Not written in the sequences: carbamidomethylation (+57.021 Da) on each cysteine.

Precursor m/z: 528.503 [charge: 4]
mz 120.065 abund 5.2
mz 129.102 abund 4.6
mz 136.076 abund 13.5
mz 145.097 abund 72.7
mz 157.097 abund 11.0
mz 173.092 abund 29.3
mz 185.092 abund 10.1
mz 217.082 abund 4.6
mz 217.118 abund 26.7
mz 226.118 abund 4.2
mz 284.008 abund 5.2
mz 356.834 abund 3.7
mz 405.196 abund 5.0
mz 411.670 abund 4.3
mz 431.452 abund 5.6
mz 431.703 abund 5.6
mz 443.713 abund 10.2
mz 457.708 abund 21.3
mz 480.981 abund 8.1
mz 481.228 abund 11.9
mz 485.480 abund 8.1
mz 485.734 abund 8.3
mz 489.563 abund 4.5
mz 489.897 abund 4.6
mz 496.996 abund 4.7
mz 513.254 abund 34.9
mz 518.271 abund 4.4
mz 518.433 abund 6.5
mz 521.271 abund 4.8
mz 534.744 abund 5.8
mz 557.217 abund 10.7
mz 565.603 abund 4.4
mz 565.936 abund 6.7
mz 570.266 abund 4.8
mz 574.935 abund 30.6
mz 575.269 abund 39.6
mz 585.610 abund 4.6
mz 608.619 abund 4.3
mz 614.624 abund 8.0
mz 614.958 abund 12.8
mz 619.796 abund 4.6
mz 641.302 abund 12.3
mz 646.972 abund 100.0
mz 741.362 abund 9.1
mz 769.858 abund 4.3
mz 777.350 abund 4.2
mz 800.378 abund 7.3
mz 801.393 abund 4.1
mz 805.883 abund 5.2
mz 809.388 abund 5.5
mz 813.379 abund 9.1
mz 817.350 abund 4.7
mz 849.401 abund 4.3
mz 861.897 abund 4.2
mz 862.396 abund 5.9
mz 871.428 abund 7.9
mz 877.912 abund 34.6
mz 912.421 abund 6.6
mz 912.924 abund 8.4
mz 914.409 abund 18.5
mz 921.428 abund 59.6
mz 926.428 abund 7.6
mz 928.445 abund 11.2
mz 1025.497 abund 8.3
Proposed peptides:
* TAPSGSEYRHPGASDRPQPT (prob. 0.99)
Modified residues: none
Chemical formula: C88H135N29O32
Cleavages seen: 11 of 19
From protein: Pleiotropic regulator 1 (PLRG1, O43660)
Taxon: Homo sapiens
Order not fixed by the main ion series: T1-A2, Y8-H10, A13-Q18
Peak labels: 120.065 [y1], 217.118 [y2], 871.428 [y8], 928.445 [y9], 1025.497 [y10], 513.254 [y10²⁺], 741.362 [y13²⁺], 805.883 [y14²⁺], 849.401 [y15²⁺], 877.912 [y16²⁺], 585.610 [y16³⁺], 921.428 [y17²⁺], 614.624 [y17³⁺], 646.972 [y18³⁺], 485.480 [y18⁴⁺], 173.092 [b2], 912.421 [y17-H2O²⁺], 534.744 [b10-H2O²⁺], 145.097 [a2], 157.097 [internal PS-CO], 185.092 [internal PS], 217.082 [internal SE], 226.118 [internal PQ], 136.076 [Imm-Y], 485.734 [y18⁴⁺ 13C], 614.958 [y17³⁺ 13C], 912.924 [y17-H2O²⁺ 13C]

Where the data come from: The sample was sourced from Homo sapiens. Tandem mass spectra were obtained by HCD.